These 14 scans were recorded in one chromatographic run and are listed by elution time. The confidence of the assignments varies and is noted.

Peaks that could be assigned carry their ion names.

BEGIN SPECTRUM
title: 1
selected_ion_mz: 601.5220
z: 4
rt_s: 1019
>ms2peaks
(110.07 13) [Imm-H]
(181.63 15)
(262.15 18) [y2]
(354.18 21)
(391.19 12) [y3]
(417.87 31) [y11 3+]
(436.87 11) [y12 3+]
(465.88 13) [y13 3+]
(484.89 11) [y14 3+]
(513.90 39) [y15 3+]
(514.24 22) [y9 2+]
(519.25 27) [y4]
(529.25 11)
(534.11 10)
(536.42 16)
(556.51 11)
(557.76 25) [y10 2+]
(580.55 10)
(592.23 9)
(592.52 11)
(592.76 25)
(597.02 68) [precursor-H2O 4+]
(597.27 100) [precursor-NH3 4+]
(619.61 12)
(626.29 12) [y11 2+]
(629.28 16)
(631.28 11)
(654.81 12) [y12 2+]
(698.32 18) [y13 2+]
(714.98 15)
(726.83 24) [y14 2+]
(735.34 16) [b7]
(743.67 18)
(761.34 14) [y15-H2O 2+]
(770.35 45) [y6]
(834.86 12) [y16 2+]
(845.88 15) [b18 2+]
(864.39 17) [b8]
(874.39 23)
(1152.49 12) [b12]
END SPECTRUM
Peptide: SSSRGPYESGSGHSSGLGH[Carbamidomethyl]QESR
Estimated probability: 0.50
Other candidates: SSSRGPYESGSGH[Carbamidomethyl]SSGLGHQESR (confidence 0.20)
The peaks do not settle the modification site.
Neutral mass: 2402.059 Da

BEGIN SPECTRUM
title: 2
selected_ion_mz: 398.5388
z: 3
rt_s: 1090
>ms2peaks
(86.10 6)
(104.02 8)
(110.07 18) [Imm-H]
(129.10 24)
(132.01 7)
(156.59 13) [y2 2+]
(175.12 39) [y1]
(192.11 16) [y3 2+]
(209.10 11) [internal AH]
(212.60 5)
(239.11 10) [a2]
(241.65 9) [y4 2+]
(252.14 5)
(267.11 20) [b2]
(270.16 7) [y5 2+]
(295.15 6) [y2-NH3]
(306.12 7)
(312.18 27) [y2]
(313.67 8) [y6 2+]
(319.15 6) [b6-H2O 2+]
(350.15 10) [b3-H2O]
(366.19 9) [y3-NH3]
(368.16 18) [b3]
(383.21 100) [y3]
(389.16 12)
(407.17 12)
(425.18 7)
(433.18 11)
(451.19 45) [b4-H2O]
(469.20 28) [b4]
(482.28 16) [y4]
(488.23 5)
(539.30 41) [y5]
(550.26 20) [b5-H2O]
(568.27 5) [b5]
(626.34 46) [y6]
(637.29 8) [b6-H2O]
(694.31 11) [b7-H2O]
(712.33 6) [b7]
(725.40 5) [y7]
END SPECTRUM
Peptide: [Formyl]-THTTVSGVAHR
Estimated probability: 0.90
Molecular formula: C49H80N18O17
Matched intensity: 84%
Bond coverage: 9 of 10
Source protein: Propionyl-CoA carboxylase beta chain, mitochondrial (Pccb, Q99MN9)
Neutral mass: 1192.595 Da

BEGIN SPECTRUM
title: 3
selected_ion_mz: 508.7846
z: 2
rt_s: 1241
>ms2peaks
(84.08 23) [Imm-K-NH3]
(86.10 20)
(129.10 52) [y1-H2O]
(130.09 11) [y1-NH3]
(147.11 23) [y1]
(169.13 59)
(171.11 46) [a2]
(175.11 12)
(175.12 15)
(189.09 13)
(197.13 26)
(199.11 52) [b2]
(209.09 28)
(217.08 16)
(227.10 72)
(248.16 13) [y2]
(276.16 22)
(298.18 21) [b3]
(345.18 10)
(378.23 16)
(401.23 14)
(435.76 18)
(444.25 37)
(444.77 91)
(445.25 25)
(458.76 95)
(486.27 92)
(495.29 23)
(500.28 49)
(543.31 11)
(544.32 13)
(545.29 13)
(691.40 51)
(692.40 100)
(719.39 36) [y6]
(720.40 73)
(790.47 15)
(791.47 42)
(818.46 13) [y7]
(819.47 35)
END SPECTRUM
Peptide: TPVSEK[Formyl]VTK
Estimated probability: 0.60
Other candidates: [Formyl]-TPVSEKVTK (confidence 0.15); TPVS[Formyl]EKVTK (confidence 0.10); TPVSEKVT[Formyl]K (confidence 0.05)
The peaks do not settle the modification site.
Source protein: Albumin (ALB, P02769)
Neutral mass: 1015.555 Da

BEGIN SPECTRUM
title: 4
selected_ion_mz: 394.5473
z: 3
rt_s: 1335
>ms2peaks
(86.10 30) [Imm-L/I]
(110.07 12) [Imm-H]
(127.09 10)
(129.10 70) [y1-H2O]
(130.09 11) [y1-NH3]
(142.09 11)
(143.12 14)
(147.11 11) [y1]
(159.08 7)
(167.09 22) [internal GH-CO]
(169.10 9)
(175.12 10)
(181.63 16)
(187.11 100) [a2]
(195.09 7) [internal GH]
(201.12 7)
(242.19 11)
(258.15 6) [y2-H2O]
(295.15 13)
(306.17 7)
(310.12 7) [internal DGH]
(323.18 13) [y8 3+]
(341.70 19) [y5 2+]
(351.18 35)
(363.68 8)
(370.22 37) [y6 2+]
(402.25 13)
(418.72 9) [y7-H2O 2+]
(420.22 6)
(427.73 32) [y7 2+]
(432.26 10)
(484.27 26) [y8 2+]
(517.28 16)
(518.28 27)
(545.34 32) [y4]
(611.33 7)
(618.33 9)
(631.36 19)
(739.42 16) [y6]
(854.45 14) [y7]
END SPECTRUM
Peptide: DVLDGHVR[Methyl]EK
Estimated probability: 0.60
Other candidates: DVLDGHVRE[Methyl]K (confidence 0.05)
The peaks do not settle the modification site.
Neutral mass: 1180.620 Da

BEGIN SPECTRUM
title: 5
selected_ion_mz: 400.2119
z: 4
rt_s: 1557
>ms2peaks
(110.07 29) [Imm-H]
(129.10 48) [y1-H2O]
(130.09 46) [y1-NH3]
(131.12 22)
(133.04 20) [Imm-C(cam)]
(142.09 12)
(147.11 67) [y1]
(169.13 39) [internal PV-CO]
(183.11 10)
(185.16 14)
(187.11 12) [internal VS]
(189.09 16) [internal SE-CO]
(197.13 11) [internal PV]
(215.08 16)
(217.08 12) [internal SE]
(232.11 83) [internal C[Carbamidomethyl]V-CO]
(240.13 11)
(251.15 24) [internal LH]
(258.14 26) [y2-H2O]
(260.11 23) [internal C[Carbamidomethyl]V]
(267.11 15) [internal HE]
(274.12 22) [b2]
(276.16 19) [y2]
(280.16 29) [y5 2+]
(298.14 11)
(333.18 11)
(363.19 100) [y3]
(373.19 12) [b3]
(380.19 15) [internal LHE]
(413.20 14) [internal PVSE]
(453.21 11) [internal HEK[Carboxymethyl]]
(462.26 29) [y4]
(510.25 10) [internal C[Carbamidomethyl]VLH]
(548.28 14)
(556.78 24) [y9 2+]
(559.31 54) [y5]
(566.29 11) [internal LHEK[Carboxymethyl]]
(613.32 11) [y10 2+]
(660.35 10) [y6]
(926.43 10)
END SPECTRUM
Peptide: LC[Carbamidomethyl]VLHEK[Carboxymethyl]TPVSEK
Estimated probability: 0.70
Neutral mass: 1596.818 Da

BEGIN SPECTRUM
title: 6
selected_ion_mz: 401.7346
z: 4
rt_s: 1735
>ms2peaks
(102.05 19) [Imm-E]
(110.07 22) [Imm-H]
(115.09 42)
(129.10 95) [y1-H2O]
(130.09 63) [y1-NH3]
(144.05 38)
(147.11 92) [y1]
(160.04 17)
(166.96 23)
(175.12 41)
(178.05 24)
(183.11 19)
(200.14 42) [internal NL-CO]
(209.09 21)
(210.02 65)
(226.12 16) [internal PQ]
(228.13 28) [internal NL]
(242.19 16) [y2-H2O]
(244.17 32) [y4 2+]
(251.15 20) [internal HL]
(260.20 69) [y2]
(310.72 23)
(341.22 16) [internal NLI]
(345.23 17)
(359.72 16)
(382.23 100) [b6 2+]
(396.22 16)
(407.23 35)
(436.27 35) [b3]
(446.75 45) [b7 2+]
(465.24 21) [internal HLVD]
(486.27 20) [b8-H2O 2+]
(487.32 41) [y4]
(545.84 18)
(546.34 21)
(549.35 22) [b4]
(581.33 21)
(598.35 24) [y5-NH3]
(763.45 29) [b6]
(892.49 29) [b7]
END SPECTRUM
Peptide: [Carbamidomethyl]-LKHLVDEPQNLIK
Estimated probability: 0.60
Other candidates: LKH[Carbamidomethyl]LVDEPQNLIK (confidence 0.10)
The peaks do not settle the modification site.
Neutral mass: 1602.909 Da

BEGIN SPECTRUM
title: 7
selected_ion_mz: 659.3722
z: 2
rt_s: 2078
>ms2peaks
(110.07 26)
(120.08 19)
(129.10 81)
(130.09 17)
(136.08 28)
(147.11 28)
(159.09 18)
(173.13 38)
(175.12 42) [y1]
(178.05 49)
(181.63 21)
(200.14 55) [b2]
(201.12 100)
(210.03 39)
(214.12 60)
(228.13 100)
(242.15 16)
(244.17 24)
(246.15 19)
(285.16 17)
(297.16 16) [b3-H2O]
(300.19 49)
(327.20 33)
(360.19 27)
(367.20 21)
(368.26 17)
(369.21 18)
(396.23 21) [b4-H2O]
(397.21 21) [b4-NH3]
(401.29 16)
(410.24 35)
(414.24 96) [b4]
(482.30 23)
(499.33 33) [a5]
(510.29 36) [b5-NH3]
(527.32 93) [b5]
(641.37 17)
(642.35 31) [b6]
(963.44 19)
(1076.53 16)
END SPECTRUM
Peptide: AKS[Formyl]VIDTSTIVR
Estimated probability: 0.25
Other candidates: [Formyl]-AKSVIDTSTIVR (confidence 0.10)
The peaks do not settle the modification site.
Neutral mass: 1316.730 Da

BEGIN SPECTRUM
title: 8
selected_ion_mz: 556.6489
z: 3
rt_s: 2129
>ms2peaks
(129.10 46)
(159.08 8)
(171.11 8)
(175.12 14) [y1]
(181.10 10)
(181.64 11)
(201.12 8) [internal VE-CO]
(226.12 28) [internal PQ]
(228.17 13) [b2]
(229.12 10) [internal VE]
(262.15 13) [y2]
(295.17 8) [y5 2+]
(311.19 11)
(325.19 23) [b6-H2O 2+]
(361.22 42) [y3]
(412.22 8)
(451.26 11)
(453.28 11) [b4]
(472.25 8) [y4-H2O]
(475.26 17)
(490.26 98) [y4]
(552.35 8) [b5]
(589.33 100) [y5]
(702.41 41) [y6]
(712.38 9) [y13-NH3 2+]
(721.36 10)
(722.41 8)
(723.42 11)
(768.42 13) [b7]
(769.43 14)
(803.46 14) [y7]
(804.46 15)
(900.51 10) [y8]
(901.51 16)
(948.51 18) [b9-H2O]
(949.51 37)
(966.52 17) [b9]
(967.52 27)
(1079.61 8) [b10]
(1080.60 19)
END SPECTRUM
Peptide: KVPQVS[Formyl]TPTLVEVSR
Estimated probability: 0.55
Other candidates: KVPQVST[Formyl]PTLVEVSR (confidence 0.30)
The peaks do not settle the modification site.
Neutral mass: 1666.925 Da

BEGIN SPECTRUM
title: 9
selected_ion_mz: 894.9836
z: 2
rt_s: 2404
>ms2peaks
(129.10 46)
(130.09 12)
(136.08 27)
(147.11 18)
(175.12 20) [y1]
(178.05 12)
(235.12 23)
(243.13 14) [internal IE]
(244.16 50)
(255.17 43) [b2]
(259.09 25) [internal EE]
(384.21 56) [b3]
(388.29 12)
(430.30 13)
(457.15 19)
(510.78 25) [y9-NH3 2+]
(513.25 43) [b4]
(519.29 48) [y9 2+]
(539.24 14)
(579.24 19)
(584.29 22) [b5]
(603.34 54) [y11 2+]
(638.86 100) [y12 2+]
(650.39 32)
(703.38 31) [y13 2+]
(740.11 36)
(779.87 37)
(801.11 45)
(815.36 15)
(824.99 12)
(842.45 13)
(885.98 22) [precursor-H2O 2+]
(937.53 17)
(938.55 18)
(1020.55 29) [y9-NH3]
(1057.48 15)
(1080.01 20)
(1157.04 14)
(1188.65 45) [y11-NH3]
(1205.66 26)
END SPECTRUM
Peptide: [Formyl]-IIEEAPAPGINPEVRR
Estimated probability: 0.40
Neutral mass: 1787.953 Da

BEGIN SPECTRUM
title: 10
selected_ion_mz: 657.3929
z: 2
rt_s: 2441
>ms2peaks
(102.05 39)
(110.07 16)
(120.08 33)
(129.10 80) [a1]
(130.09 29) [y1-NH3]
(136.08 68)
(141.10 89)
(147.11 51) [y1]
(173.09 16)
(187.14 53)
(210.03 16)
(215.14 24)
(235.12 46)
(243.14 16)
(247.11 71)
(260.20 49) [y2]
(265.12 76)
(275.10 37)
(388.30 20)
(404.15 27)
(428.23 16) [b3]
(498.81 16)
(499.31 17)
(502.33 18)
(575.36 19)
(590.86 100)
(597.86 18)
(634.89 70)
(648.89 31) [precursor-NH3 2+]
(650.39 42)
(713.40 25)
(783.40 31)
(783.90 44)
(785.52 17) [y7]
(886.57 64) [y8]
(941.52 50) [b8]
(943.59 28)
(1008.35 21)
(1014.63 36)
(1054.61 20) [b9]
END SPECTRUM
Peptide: [Carbamidomethyl]-VDRTVDVVLLK
Estimated probability: 0.70
Neutral mass: 1312.771 Da

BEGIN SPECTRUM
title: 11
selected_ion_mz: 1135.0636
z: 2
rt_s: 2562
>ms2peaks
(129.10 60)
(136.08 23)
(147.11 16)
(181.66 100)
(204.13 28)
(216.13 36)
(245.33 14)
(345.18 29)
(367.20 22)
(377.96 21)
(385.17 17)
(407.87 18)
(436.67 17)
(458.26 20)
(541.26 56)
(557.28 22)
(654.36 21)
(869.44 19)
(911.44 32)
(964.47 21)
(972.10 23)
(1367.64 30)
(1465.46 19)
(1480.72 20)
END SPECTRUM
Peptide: unknown
Neutral mass: 2268.113 Da

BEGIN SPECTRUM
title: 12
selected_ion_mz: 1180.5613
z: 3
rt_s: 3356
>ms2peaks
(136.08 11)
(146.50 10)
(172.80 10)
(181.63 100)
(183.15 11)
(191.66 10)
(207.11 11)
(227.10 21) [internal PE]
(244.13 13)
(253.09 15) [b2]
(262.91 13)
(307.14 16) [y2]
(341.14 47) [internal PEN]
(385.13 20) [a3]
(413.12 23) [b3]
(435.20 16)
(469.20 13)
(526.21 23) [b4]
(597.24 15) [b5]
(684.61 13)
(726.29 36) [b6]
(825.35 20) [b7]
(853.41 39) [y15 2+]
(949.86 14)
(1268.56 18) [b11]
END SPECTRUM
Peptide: [Formyl]-SHC[Carbamidomethyl]IAEVEKDAIPENLPPLTADFAEDKDVC[Carbamidomethyl]K
Estimated probability: 0.35
Neutral mass: 3538.662 Da

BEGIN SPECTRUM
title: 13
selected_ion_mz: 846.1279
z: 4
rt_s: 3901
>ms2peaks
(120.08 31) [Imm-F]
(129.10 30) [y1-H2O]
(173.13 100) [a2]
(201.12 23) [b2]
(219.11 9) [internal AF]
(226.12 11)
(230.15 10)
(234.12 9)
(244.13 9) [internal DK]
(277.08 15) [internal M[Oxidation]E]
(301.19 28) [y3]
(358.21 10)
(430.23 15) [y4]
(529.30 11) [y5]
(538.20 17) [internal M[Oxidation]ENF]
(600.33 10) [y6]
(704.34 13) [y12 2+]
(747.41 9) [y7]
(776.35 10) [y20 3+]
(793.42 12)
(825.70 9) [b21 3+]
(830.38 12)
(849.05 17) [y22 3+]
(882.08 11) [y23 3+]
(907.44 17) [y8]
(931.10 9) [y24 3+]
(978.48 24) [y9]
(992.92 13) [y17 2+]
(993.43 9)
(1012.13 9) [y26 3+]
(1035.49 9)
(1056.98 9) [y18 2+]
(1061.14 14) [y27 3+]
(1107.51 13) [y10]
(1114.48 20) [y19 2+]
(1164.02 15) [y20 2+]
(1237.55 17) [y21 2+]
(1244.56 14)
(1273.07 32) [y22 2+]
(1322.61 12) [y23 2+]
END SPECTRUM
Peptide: TVM[Oxidation]ENFVAFVDKC[Carbamidomethyl]C[Carbamidomethyl]AADD[Carbamidomethyl]KEAC[Carbamidomethyl]FAVEGPK
Estimated probability: 0.40
Other candidates: TVM[Oxidation]ENFVAFVDKC[Carbamidomethyl]C[Carbamidomethyl]AADDK[Carbamidomethyl]EAC[Carbamidomethyl]FAVEGPK (confidence 0.15); TVM[Oxidation]ENFVAFVDKC[Carbamidomethyl]C[Carbamidomethyl]AAD[Carbamidomethyl]DKEAC[Carbamidomethyl]FAVEGPK (confidence 0.10); TVM[Oxidation]ENFVAFVDKC[Carbamidomethyl]C[Carbamidomethyl]AADDKE[Carbamidomethyl]AC[Carbamidomethyl]FAVEGPK (confidence 0.05)
The peaks do not settle the modification site.
Neutral mass: 3380.482 Da

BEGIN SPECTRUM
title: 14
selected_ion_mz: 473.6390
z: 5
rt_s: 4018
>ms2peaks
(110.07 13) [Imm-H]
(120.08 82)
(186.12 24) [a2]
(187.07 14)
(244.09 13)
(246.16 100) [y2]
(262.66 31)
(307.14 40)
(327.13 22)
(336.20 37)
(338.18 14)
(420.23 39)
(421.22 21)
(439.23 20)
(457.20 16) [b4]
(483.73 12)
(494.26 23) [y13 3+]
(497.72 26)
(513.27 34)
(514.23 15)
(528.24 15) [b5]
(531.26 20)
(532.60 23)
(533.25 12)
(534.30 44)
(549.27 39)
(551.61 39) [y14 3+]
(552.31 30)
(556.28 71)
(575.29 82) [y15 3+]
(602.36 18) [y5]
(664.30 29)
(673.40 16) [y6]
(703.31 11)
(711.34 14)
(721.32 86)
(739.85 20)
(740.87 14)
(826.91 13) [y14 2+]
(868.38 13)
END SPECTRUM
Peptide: NVQDAIAD[Carbamidomethyl]AEQRGEHALKDAR
Estimated probability: 0.15
Other candidates: NVQDAIADAEQRGEH[Carbamidomethyl]ALKDAR (confidence 0.10); NVQDAIADAEQRGE[Carbamidomethyl]HALKDAR (confidence 0.05); NVQDAIADAE[Carbamidomethyl]QRGEHALKDAR (confidence 0.05)
The peaks do not settle the modification site.
Neutral mass: 2363.159 Da

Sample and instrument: Origin (species): Mus musculus. Recorded for this sample: material: keratinocytes; genotype: Cre-inducible TurboID-MAP3K1 transgenic. The enzyme used for digestion was trypsin. Note that the data were acquired on Orbitrap Eclipse with HCD fragmentation.